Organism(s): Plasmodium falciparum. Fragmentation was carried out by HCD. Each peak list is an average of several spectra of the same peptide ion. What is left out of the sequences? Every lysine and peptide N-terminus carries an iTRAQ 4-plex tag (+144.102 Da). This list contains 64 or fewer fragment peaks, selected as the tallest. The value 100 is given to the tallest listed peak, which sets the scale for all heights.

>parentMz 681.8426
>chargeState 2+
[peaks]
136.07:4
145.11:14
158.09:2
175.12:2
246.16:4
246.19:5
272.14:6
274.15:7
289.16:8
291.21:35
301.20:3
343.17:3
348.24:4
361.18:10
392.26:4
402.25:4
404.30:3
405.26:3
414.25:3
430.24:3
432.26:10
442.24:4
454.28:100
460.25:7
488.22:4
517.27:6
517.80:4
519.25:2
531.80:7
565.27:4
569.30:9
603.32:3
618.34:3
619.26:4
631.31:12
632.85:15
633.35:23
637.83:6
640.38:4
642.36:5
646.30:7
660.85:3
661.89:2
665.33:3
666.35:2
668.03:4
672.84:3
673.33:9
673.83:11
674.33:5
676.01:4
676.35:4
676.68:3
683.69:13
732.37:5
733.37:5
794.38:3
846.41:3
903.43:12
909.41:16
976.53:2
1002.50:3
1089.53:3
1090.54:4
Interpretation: ESVGNYDYK
Assignment confidence: 99%
Mods: only the fixed ones | Chemical formula: C55[13C]6H91N13[15N]2O20 | Matched intensity: 63% | Backbone bonds with an ion: 8 of 8
Fragment matches: Imm-Y at 136.07 | whole tag at 145.11 | a1 at 246.16 | b1 at 274.15 | y1 at 291.21 | b2-H2O at 343.17 | b2 at 361.18 | a3 at 432.26 | b3-H2O at 442.24 | y2 at 454.28 | b3 at 460.25 | b4 at 517.27 | y3 at 569.30 | a5 at 603.32 | b5 at 631.31 | precursor-H2O(2+) at 672.84 | precursor-NH3(2+) at 673.33 | precursor-NH3(2+) iso1 at 673.83 | precursor-NH3(2+) iso2 at 674.33 | y4 at 732.37 | b6 at 794.38 | y5 at 846.41 | y6 at 903.43 | b7 at 909.41 | y7 at 1002.50 | y8 at 1089.53 | y8 iso1 at 1090.54